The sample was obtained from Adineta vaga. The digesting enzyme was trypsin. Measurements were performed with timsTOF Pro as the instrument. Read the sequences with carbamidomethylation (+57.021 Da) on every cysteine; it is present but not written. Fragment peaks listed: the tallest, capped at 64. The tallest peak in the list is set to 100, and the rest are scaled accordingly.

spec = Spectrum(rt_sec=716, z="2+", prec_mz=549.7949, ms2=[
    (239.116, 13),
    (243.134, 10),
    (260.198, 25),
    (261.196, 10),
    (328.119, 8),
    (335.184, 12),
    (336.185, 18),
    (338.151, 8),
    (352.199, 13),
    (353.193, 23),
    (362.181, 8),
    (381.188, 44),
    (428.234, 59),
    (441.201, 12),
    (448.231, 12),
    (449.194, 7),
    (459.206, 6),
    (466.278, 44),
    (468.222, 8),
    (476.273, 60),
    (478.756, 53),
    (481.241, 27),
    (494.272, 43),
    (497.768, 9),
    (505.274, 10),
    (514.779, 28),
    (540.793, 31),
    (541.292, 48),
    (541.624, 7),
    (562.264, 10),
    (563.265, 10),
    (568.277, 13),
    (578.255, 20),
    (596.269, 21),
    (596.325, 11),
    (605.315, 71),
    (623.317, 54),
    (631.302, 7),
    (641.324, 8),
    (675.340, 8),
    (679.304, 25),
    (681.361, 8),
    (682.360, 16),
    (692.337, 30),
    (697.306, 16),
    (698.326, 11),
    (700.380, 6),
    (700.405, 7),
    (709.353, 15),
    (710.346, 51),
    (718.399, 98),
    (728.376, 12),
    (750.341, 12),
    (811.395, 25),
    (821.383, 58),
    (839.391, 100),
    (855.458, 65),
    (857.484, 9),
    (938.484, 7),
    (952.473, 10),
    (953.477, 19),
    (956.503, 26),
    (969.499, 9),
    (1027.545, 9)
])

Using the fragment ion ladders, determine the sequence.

Neutral precursor mass: 1097.575 Da, from m/z 549.7949 at charge 2+.

In the y series, reading runs from the C-terminus and begins at water plus a proton (19.018):
y2 260.198: +241.180 = tentatively K + L/I, order unknown
y4 476.273: +216.075 = tentatively D + T, or E + S, order unknown
y5 605.315: +129.042 = E
y6 718.399: +113.084 = L/I
y7 855.458: +137.059 = H
y8 956.503: +101.045 = T
y9 1027.545: +71.042 = A
Remaining mass between the last y ion and MH+: 71.04 = A

b series, read from the N-terminus, beginning at a proton (1.007):
b(n) 381.188: +380.181 = an unread stretch
b(n) 494.272: +113.084 = L/I
b(n) 623.317: +129.045 = E
b(n) 710.346: +87.029 = S
b(n) 839.391: +129.045 = E
b(n) 952.473: +113.082 = L/I
From the end of the b ladder to the whole peptide (MH+, less water): 128.10 = K

Matched peptide: AATHIESELK. Calculated mass: 1097.572 Da. The steps do not tell L from I, so the letters chosen there are not shown by the ladders.

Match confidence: 99%
Annotation:
internal-TH	239.116
internal-IE	243.134
y2	260.198
internal-THI	352.199
a4	353.193
b4	381.188
y7^2+	428.234
internal-IESE	459.206
a5	466.278
y4	476.273
y8^2+	478.756
internal-THIE	481.241
b5	494.272
y9-18^2+	505.274
precursor-18^2+	540.793
y5	605.315
b6	623.317
b7-18	692.337
b7	710.346
y6	718.399
a8	811.395
b8-18	821.383
b8	839.391
y7	855.458
b9	952.473
y8	956.503
y9	1027.545